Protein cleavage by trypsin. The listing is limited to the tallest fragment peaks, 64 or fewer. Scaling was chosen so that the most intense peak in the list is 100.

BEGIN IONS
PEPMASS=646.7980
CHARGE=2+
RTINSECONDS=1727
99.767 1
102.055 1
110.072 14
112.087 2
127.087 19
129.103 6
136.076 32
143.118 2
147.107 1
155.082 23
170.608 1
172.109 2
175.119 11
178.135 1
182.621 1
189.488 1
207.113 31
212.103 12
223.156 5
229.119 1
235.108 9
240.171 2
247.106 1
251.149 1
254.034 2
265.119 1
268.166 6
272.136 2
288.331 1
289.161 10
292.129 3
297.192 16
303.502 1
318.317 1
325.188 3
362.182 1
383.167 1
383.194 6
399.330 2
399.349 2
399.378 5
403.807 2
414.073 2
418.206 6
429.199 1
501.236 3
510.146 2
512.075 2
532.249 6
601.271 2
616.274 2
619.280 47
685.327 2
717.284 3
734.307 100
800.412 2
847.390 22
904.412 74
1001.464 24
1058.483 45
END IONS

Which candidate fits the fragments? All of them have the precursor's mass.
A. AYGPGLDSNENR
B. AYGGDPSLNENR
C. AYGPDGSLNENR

A: AYGPGLDSNENR. Number of matched b and y ions: 13 for A, 9 for B and 10 for C.

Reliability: firm
Assigned peaks: 734.307 y6, 904.412 y8, 619.280 y5, 1058.483 y10, 136.076 imm(Y), 207.113 a2, 1001.464 y9, 155.082 internal GP, 847.390 y7, 127.087 internal GP-CO, 212.103 internal GPG, 175.119 y1, 289.161 y2, 235.108 b2, 532.249 y4, 418.206 y3, 268.166 internal PGL, 383.194 internal PGLD, 501.236 y9^2+, 292.129 b3, 717.284 y6-NH3, 325.188 internal GPGL, 601.271 y5-H2O, 112.087 imm(R-NH3), 272.136 y2-NH3, 229.119 internal LD, 102.055 imm(E)